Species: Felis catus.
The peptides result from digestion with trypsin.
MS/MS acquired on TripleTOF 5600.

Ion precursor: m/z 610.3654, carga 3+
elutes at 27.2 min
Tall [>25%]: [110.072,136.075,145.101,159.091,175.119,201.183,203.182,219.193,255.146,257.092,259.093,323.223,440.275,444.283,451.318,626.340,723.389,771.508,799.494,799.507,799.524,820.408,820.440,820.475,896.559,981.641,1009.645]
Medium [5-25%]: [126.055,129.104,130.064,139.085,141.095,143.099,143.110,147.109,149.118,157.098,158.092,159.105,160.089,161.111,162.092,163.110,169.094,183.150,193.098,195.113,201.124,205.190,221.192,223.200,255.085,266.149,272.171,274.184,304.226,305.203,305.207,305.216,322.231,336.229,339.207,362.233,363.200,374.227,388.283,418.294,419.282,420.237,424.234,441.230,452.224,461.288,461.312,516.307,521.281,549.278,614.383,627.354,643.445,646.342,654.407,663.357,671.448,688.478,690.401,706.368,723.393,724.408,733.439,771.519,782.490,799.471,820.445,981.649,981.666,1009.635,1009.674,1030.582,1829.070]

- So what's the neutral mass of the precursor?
  In daltons, 1828.074, from (m/z − 1.00728) × 3.

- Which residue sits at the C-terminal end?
  R, arginine.

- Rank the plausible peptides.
  [iTRAQ8plex]-RPLQPLPPPAWPR
Certainty: 0.99

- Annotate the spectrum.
  y1-NH3 = 158.092; imm(W) = 159.091; y1 = 175.119; y2-NH3 = 255.146; internal-PPA = 266.149; y2 = 272.171; b3^2 = 336.229; internal-PPPA = 363.200; b5-NH3^2 = 440.275; b1 = 461.312; internal-PPPAW = 549.278; y5 = 626.340; b3 = 671.448; y6-NH3 = 706.368; y6 = 723.393; a4 = 771.519; b4 = 799.507; y7 = 820.445; b5 = 896.559; a6 = 981.649; b6 = 1009.645; y9 = 1030.582

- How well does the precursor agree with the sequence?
  That is an error of -1.9 ppm, since the calculated m/z is 610.3666.